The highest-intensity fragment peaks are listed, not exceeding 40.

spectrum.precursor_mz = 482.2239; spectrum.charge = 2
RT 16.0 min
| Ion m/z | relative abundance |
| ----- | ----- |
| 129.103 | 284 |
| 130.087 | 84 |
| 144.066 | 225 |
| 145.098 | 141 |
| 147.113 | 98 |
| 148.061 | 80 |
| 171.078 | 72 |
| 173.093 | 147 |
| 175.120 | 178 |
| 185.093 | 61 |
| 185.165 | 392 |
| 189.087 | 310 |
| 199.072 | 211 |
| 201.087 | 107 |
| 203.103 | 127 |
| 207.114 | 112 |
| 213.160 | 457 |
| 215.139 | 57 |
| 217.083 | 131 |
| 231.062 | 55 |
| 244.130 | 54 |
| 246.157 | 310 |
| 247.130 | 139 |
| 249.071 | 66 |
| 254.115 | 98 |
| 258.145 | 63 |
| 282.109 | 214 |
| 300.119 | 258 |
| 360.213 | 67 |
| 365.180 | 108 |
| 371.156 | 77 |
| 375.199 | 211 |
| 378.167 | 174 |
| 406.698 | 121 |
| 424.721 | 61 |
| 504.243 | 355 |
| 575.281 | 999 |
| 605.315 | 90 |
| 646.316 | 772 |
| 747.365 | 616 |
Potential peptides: {"N[+0.9840]TTAAEEAR": "near certain, 98%"}
Calculated monoisotopic mass: 962.4305 Da | Explained intensity: 63% | Species: Homo sapiens | Neutral mass: 962.433 Da
Annotated peaks:
mz,ion
145.098,int TA-CO
173.093,int TA
175.120,y1
185.093,int TT-H2O
189.087,a2
199.072,b2-H2O
201.087,int AE
203.103,int TT
217.083,b2
244.130,int TAA
246.157,y2
300.119,b3-H2O
365.180,y7-H2O++
371.156,b4-H2O
375.199,y3
504.243,y4
575.281,y5
646.316,y6
747.365,y7

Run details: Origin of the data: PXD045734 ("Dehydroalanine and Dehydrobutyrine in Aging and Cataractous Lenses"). The analysed material came from Homo sapiens. The sample: material: lens fiber cells; extract: urea-insoluble fraction; lens region: inner nucleus. The protease here was trypsin. Acquisition details: instrument Q Exactive, fragmentation HCD.